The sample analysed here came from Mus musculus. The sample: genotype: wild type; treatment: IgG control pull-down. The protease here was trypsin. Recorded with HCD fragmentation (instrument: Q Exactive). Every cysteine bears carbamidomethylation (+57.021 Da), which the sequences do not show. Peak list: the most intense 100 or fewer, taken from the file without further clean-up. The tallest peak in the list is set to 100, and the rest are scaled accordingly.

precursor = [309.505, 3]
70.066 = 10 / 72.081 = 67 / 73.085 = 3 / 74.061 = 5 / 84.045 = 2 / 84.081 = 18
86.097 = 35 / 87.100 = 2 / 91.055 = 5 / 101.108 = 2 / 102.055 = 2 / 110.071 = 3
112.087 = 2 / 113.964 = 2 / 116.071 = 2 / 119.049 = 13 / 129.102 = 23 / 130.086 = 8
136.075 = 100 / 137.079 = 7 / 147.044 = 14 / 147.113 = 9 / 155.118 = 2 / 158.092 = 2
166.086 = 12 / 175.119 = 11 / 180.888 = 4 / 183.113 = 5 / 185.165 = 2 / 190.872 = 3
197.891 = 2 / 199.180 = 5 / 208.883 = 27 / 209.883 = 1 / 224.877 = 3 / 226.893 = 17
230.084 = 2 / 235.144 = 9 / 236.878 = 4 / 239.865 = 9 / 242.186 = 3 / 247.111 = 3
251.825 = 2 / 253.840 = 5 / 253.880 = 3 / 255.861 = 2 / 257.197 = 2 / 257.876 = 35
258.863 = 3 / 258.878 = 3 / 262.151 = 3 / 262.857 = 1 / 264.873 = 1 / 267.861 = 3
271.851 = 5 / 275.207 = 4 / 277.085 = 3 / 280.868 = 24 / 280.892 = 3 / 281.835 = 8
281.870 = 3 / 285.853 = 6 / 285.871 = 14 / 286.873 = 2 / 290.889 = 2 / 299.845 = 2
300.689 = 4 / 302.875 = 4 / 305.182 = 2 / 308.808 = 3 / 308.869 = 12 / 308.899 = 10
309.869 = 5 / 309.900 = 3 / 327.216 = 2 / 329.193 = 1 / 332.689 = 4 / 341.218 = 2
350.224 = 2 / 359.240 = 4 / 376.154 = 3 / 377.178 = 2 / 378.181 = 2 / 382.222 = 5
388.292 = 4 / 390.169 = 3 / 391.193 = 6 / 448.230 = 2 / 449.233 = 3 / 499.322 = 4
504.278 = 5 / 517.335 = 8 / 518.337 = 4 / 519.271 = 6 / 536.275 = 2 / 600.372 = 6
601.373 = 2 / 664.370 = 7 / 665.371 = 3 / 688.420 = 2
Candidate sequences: {"YVM(ox)ELKK": 0.99}
Calculated mass: 925.4943 Da
Backbone bonds with an ion: 6 of 6
Source protein: Immunoglobulin lambda variable 3 (Iglv3, A0A0B4J1K5)
Protein's organism: Mus musculus
Observed mass: 925.493 Da
Residues whose order the peaks leave open: none
Fragment matches:
m/z 72.081: immonium V
m/z 73.085: immonium V iso1
m/z 74.061: y1++
m/z 84.045: immonium E-H2O
m/z 84.081: immonium K-NH3
m/z 86.097: immonium L/I
m/z 87.100: immonium L/I iso1
m/z 101.108: immonium K
m/z 102.055: immonium E
m/z 129.102: y1-H2O
m/z 130.086: y1-NH3
m/z 136.075: immonium Y
m/z 137.079: immonium Y iso1
m/z 147.113: y1
m/z 235.144: a2
m/z 257.197: y2-H2O
m/z 275.207: y2
m/z 300.689: y5-CH4SO++
m/z 332.689: y5++
m/z 350.224: y6-CH4SO++
m/z 376.154: int VM(ox)E
m/z 382.222: y6++
m/z 388.292: y3
m/z 390.169: int M(ox)EL
m/z 499.322: y4-H2O
m/z 517.335: y4
m/z 518.337: y4 iso1
m/z 600.372: y5-CH4SO
m/z 601.373: y5-CH4SO iso1
m/z 664.370: y5
m/z 665.371: y5 iso1